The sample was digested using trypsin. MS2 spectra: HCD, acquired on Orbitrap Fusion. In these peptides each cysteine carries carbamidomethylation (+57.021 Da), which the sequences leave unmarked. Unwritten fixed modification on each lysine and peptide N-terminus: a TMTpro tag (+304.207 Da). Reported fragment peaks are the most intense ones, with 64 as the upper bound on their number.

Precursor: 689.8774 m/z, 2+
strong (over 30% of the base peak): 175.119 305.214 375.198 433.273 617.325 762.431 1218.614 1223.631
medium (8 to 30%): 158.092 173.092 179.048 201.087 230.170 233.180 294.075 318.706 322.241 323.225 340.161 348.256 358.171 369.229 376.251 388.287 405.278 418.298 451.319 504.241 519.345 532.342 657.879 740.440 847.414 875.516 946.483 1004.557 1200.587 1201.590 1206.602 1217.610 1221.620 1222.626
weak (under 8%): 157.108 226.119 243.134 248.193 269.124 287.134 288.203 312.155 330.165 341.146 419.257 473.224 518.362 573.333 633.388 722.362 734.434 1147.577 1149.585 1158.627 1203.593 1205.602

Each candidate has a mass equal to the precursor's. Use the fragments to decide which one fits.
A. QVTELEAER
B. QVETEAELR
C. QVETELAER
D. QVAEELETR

Candidate A: QVTELEAER. Matching b and y ions: 12 for A, 8 for B, 9 for C and 5 for D.

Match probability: 99%
Peak labels: 175.119 = y1; 375.198 = y3; 762.431 = b4; 433.273 = b1; 617.325 = y5; 305.214 = tag ion; 532.342 = b2; 158.092 = y1-NH3; 946.483 = y8; 847.414 = y7; 1004.557 = b6; 358.171 = y3-NH3; 405.278 = a1; 504.241 = y4; 201.087 = internal-EA; 173.092 = internal-EA-CO; 875.516 = b5; 243.134 = internal-EL; 157.108 = y1-H2O; 633.388 = b3; 473.224 = internal-TELE; 312.155 = internal-VTE-H2O; 330.165 = internal-VTE; 287.134 = y2-NH3; 734.434 = a4